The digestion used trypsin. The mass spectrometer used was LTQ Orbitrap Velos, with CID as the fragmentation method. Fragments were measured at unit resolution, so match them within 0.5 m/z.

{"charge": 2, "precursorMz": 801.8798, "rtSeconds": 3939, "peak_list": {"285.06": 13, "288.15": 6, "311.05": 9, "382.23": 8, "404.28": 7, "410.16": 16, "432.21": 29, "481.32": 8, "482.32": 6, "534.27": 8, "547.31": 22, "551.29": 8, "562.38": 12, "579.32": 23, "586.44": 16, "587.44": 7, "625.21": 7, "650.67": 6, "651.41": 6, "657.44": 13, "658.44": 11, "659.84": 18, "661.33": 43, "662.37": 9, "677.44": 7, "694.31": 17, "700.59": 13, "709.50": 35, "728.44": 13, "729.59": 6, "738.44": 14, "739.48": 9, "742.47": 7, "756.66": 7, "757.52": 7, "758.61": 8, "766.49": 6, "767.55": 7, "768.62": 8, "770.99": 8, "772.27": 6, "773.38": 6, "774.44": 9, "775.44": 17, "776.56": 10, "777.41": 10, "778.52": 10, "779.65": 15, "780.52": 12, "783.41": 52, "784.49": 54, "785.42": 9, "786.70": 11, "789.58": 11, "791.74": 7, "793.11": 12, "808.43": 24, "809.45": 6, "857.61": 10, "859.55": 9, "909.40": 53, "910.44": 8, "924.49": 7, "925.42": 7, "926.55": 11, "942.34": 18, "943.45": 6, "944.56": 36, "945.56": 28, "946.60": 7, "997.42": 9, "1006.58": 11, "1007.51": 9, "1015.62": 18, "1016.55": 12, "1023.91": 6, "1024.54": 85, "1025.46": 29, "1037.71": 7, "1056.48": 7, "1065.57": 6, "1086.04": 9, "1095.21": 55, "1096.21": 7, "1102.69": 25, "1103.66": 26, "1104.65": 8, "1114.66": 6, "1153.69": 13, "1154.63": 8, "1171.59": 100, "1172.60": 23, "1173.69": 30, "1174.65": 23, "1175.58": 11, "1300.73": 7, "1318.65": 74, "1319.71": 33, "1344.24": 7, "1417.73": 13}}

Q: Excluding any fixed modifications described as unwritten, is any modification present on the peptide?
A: None to report.

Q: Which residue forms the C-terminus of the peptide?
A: It is arginine (R).

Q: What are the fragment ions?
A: 288.15 is y(2), 547.31 is y(5), 661.33 is y(6), 808.43 is y(7), 909.40 is y(8), 1024.54 is y(9), 1171.59 is y(10), 586.44 is y(10)(2+), 1318.65 is y(11), 659.84 is y(11)(2+), 1417.73 is y(12), 709.50 is y(12)(2+), 773.38 is y(13)(2+), 285.06 is b(3), 579.32 is b(5), 694.31 is b(6), 942.34 is b(8), 1056.48 is b(9), 1300.73 is y(11)-H2O, 562.38 is b(5)-NH3, 677.44 is b(6)-NH3, 924.49 is b(8)-H2O, 925.42 is b(8)-NH3, 404.28 is a(4), 551.29 is a(5), 432.21 is b(4) or y(4), 793.11 is prec-H2O(2+), 662.37 is y(6) isotope, 809.45 is y(7) isotope, 910.44 is y(8) isotope, 943.45 is b(8) isotope, 1025.46 is y(9) isotope, 1172.60 is y(10) isotope, 1319.71 is y(11) isotope

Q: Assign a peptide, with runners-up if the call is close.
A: GQVFFDTFNDGSLR
Reliability: very strong, 99%

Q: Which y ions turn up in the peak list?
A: y2, y5, y6, y7, y8, y9, y10, y11, y12 and y13.

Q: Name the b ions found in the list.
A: b3, b5, b6, b8 and b9.